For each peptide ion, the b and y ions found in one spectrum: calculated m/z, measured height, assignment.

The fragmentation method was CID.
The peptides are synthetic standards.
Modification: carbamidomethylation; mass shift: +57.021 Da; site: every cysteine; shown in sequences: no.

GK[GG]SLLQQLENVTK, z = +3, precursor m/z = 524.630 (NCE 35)
174.118 2 y3^2
231.140 2 y4^2
248.160 12 y2
250.645 2 b4^2
295.661 4 y5^2
300.167 14 b2
307.187 12 b5^2
347.229 6 y3
352.203 17 y6^2
371.216 56 b6^2
387.199 6 b3
416.232 22 y7^2
435.246 55 b7^2
461.272 25 y4
480.261 40 y8^2
491.788 99 b8^2
500.283 22 b4
536.803 7 y9^2
556.309 15 b9^2
590.314 100 y5
593.346 9 y10^2
613.367 60 b5
636.862 20 y11^2
662.865 27 b11^2
703.398 65 y6
713.388 21 b12^2
741.425 20 b6
757.930 5 y12^2
831.457 56 y7
869.484 8 b7
959.516 2 y8

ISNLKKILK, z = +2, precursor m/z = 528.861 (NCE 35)
201.123 7 b2
260.197 12 y2
315.166 19 b3
342.724 7 b6^2
371.781 2 y6^2
373.281 11 y3
399.266 4 b7^2
428.250 50 b4
455.808 17 b8^2
472.319 100 y8^2
501.376 32 y4
556.345 5 b5
629.471 32 y5
684.440 13 b6
742.555 16 y6
797.524 30 b7
856.598 16 y7
910.608 63 b8
943.630 8 y8

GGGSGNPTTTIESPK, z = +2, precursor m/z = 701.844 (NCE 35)
244.166 3 y2
259.104 2 b4
316.125 2 b5
331.198 6 y3
430.168 6 b6
438.737 2 y8^2
460.240 6 y4
487.264 6 y9^2
527.221 2 b7
544.285 2 y10^2
572.796 3 y11^2
573.324 5 y5
616.312 6 y12^2
628.269 8 b8
644.823 8 y13^2
673.333 9 y14^2
674.372 15 y6
729.316 3 b9
775.420 6 y7
830.364 3 b10
876.467 5 y8
943.448 6 b11
973.520 100 y9
1072.491 4 b12
1087.563 9 y10
1144.584 6 y11
1159.523 5 b13
1256.575 1 b14

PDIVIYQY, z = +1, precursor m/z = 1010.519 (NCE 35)
310.140 3 y2
326.171 26 b3
425.239 51 b4
473.203 7 y3
538.324 80 b5
586.287 12 y4
685.356 6 y5
701.387 90 b6
798.440 3 y6
829.445 100 b7

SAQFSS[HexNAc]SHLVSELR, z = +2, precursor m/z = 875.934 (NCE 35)
288.203 34 y2
417.246 7 y3
427.248 2 y7^2
434.203 7 b4
470.764 2 y8^2
504.278 98 y4
518.223 5 b8^2
521.235 20 b5
603.346 62 y5
615.820 14 y9^2
624.299 16 b10^2
659.336 7 y10^2
667.815 3 b11^2
716.430 38 y6
732.870 22 y11^2
811.347 7 b6
832.418 38 y13^2
853.489 100 y7
940.521 31 y8
1035.438 10 b8
1148.522 15 b9
1247.590 28 b10
1317.664 14 y10
1334.622 2 b11
1463.665 31 b12
1464.733 12 y11
1576.749 10 b13

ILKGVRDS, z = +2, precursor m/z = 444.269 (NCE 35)
227.175 13 b2
331.185 100 y6^2
334.234 2 b6^2
355.270 3 b3
377.178 4 y3
387.727 35 y7^2
391.748 19 b7^2
412.292 4 b4
476.246 5 y4
511.360 2 b5
533.268 80 y5
661.363 69 y6
774.447 5 y7

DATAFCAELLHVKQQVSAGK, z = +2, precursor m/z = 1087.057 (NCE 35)
359.156 4 b4
362.203 16 y4
461.272 11 y5
506.225 5 b5
589.330 12 y6
666.255 7 b6
717.389 23 y7
718.915 7 y13^2
728.866 2 b13^2
737.292 5 b7
754.433 5 y14^2
792.896 2 b14^2
834.448 14 y15^2
845.484 91 y8
856.925 11 b15^2
866.335 11 b8
906.459 11 b16^2
907.983 11 y16^2
943.501 36 y17^2
944.552 46 y9
949.975 9 b17^2
979.419 18 b9
985.494 16 b18^2
994.025 7 y18^2
1014.004 21 b19^2
1029.544 100 y19^2
1081.611 2 y10
1092.503 7 b10
1194.695 46 y11
1229.562 32 b11
1307.779 27 y12
1328.630 50 b12
1436.822 16 y13
1456.725 23 b13
1507.859 14 y14
1584.784 4 b14
1667.890 11 y15
1712.842 9 b15
1811.911 20 b16
1814.958 5 y16
1898.943 2 b17

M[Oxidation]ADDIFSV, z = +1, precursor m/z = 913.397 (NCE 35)
334.107 6 b3
352.187 2 y3
449.134 28 b4
562.218 78 b5
580.298 2 y5
695.325 4 y6
709.286 100 b6
766.362 2 y7
796.318 65 b7

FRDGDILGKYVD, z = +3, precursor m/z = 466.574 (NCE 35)
134.045 2 y1
233.113 2 y2
291.150 2 y5^2
347.692 44 y6^2
352.672 19 b6^2
396.177 3 y3
404.234 3 y7^2
409.214 76 b7^2
419.204 1 b3
437.725 7 b8^2
501.772 2 b9^2
524.271 2 y4
581.293 100 y5
583.304 10 b10^2
591.252 6 b5
632.838 75 b11^2
694.377 15 y6
704.336 34 b6
817.420 1 b7